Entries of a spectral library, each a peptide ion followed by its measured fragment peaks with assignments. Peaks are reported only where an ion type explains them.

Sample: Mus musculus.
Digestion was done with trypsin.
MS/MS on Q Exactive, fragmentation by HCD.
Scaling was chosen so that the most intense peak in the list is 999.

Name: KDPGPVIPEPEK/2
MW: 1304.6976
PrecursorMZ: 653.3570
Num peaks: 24
101.108 73 a1
102.055 72 imm(E)
129.102 999 y1-H2O
130.086 139 y1-NH3
147.112 312 y1
155.082 115 int. PG
226.118 266 b2-H2O
227.102 215 b2-NH3
244.129 476 b2
351.203 171 int. PGPV
373.208 440 y3
398.203 90 b4
454.758 168 y8++
464.288 179 int. PGPVI
531.794 533 y10++
599.303 773 y5
644.835 94 prec-NH3++
690.379 109 b7-NH3
707.406 168 b7
712.386 145 y6
908.501 161 y8
965.529 113 y9
1062.580 617 y10
1177.610 118 y11
Match confidence: 99%

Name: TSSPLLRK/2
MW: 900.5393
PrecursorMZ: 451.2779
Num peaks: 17
70.066 291 imm(P)
74.061 559 a1
84.081 349 imm(K-NH3)
86.097 999 imm(L/I)
129.102 359 y1-H2O
130.086 321 y1-NH3
147.113 597 y1
161.092 332 a2
171.076 245 b2-H2O
189.087 193 b2
258.108 147 b3-H2O
313.721 350 y5++
348.232 137 y6-H2O++
357.237 344 y6++
529.382 68 y4
626.435 420 y5
713.465 164 y6
Match confidence: 99%